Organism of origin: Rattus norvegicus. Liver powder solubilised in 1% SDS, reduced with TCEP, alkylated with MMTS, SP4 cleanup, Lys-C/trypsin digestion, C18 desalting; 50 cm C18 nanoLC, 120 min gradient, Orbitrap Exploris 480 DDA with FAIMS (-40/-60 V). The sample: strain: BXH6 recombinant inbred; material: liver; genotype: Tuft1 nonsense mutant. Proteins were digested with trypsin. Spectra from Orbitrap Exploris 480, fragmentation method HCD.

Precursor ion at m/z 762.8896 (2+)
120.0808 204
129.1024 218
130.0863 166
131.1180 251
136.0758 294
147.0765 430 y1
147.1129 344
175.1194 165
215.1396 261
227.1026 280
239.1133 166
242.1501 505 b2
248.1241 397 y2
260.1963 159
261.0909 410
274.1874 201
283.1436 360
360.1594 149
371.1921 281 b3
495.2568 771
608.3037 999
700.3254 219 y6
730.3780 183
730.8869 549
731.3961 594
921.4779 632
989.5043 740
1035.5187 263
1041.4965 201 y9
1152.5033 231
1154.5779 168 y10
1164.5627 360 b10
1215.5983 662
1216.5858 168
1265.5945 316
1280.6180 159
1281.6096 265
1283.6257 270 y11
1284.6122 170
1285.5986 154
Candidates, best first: {"LQELNQVHDSLTQ": "99%"}
Modified residues: none
Molecular formula: C64H105N19O24
Precursor mass error: +4.4 ppm
Share of listed intensity explained: 21%
Cleavages seen: 7 of 12
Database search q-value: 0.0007